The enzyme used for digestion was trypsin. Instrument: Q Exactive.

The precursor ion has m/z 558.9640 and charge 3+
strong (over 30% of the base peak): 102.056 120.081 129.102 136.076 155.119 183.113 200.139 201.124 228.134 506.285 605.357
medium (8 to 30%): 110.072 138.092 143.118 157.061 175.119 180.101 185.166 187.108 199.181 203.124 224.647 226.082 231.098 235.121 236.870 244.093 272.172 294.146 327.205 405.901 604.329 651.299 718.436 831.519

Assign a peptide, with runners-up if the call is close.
{"ENIETEQLIVPHPR": "very high, 99%"}

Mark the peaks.
175.119 y1+, 272.172 y2+, 506.285 y4+, 605.357 y5+, 718.436 y6+, 831.519 y7+, 244.093 b2+, 226.082 b2-H2O+, 102.056 a1+, 110.072 immonium H

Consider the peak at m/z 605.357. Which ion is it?
It is y5+ at m/z 605.357: the last 5 residues (VPHPR), charge 1+.

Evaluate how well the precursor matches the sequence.
Since the calculated m/z is 558.9652, the error works out to -2.1 ppm.

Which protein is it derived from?
2-amino-4-hydroxy-6-hydroxymethyldihydropteridine pyrophosphokinase (folK, P29252), residues 105 to 118.